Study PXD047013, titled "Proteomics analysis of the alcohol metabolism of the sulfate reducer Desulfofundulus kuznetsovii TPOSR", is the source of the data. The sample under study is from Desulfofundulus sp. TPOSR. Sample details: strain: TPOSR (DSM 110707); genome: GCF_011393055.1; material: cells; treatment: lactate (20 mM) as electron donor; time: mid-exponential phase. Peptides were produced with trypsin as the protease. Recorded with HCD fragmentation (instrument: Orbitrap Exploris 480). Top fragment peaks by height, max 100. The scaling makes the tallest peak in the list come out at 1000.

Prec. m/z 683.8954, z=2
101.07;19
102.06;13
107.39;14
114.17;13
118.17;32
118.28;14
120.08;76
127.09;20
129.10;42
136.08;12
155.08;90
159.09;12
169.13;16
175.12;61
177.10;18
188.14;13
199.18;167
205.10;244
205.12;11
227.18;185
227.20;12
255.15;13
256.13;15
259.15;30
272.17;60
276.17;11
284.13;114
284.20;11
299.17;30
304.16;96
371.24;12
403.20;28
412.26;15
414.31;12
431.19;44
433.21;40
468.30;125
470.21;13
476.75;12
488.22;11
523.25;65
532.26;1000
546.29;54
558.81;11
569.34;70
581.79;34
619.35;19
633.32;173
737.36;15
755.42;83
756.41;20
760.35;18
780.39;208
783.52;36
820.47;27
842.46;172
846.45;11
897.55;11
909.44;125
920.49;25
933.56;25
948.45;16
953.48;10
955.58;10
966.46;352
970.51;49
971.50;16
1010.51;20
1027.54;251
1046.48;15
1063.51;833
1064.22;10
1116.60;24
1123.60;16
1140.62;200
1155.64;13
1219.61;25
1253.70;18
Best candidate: ILLGQSWTPVPR
ID confidence: good, 90%
PTMs: none
Formula: C64H103N17O16
Calculated monoisotopic mass: 1365.7769 Da
Precursor error: -0.5 ppm
Share of listed intensity explained: 27%
Bond coverage: 11 of 11
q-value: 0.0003
Order not fixed by the main ion series: none
Peak labels:
m/z 175.12: y1
m/z 272.17: y2
m/z 371.24: y3
m/z 468.30: y4
m/z 569.34: y5
m/z 755.42: y6
m/z 842.46: y7
m/z 970.51: y8
m/z 1027.54: y9
m/z 1140.62: y10
m/z 1253.70: y11
m/z 227.18: b2
m/z 255.15: y2-NH3
m/z 953.48: y8-NH3
m/z 476.75: y8-H2O 2+
m/z 1010.51: y9-NH3
m/z 199.18: a2
m/z 284.20: int. LLG
m/z 299.17: int. LGQ
m/z 412.26: int. LLGQ
m/z 101.07: imm Q
m/z 159.09: imm W